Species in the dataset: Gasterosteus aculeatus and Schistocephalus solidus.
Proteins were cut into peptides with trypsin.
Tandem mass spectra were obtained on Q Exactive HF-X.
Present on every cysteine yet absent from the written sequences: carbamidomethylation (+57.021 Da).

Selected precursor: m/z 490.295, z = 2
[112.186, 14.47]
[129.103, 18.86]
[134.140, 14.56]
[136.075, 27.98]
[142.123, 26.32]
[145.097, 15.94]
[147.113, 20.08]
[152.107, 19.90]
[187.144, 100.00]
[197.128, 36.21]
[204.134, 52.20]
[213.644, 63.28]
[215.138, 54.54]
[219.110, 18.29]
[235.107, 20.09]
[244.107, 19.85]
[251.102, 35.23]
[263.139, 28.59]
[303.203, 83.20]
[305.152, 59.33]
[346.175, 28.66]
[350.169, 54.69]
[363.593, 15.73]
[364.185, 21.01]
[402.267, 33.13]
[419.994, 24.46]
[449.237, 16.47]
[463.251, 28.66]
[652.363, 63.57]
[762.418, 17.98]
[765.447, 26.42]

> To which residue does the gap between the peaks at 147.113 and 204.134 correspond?
With a residue mass of 57.021, glycine (G) matches the gap of 57.021.

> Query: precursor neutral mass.
In daltons, 978.575, from (m/z − 1.00728) × 2.

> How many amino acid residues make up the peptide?
9 residues in total.

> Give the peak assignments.
147.113 (y1 +K), 204.134 (y2 +G), 303.203 (y3 +V), 402.267 (y4 +V), 652.363 (y6 +SY), 765.447 (y7 +I), 215.138 (b2 +LT), 129.103 (y1-H2O), 197.128 (b2-H2O), 187.144 (a2), 251.102 (internal-SY), 263.139 (internal-YV), 346.175 (internal-ISY-H2O), 350.169 (internal-SYV), 364.185 (internal-ISY), 449.237 (internal-SYVV), 463.251 (internal-ISYV), 136.075 (Imm-Y)

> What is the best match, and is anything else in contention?
LTISYVVGK
Conf.: firm

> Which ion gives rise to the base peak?
That peak, m/z 187.144, is a2: the first 2 residues (LT), charge 1+, minus CO.